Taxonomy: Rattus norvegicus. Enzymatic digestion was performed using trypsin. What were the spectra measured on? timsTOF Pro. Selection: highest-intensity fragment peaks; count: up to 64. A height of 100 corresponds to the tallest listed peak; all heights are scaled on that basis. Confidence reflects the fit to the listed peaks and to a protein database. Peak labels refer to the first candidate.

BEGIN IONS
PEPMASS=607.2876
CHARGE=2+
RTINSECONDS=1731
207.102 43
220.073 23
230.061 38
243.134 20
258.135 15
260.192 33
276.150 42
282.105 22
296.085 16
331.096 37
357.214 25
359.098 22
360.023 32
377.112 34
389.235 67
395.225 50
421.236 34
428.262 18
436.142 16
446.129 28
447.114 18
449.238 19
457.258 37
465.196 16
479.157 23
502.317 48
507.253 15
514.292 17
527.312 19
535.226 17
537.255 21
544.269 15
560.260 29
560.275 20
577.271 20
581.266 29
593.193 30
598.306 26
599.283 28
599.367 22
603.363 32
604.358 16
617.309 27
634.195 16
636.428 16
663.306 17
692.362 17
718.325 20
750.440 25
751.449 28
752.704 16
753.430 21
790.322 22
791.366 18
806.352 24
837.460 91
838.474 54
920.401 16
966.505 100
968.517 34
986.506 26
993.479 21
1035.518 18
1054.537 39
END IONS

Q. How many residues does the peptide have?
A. It contains 10 residues.

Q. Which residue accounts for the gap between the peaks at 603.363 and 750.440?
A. Between the peaks lies a gap of 147.077, matching phenylalanine (F), for which the residue mass is 147.068.

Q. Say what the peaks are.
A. {"a2": 220.073, "b2-H2O": 230.061, "y2": 276.150, "b3-H2O": 359.098, "b3": 377.112, "y3": 389.235, "b4-H2O": 446.129, "internal-TLLE": 457.258, "internal-ESFT": 465.196, "y4": 502.317, "b5-H2O": 593.193, "y5": 603.363, "y6": 750.440, "y7": 837.460, "b8-H2O": 920.401, "y8": 966.505, "y9-H2O": 1035.518}

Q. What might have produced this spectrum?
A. C[+57.0215]SESFTLLEK
Estimated probability: 0.99